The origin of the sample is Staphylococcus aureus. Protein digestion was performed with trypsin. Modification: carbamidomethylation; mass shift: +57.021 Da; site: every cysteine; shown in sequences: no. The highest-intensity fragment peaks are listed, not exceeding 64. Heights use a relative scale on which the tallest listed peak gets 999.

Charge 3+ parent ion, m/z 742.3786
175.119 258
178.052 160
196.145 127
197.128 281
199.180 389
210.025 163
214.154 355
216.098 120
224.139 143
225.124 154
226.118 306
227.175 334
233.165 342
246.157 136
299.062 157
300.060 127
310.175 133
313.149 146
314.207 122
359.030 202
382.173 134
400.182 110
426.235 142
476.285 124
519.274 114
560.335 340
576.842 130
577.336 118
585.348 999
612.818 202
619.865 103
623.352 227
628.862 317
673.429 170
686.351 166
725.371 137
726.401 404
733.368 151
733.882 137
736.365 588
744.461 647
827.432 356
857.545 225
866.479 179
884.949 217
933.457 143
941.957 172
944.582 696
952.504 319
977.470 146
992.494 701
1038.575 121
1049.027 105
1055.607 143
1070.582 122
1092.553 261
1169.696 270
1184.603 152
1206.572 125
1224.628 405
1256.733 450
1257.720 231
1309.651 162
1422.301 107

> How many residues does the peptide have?
It has 19 residues.

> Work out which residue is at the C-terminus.
It is arginine (R).

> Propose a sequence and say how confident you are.
QLTNDSDNRTKSEIFSLTR
Probability correct: 0.99
Also possible: none close

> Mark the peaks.
y1 (175.119), a2 (214.154), b2-H2O (224.139), b2-NH3 (225.124), y4 (476.285), y5 (623.352), y12²⁺ (726.401), precursor-H2O³⁺ (736.365), y14²⁺ (827.432), y15²⁺ (884.949), y16-NH3²⁺ (933.457), y16²⁺ (941.957), y8 (952.504), y17²⁺ (992.494), y18²⁺ (1049.027)
Probable second peptide in the scan: LISPQSIAIATAAVK, 2+, precursor 741.95. Ions: b2 (227.175), b3 (314.207), y7 (673.429), y8 (744.461), y9 (857.545), y10 (944.582), y12 (1169.696)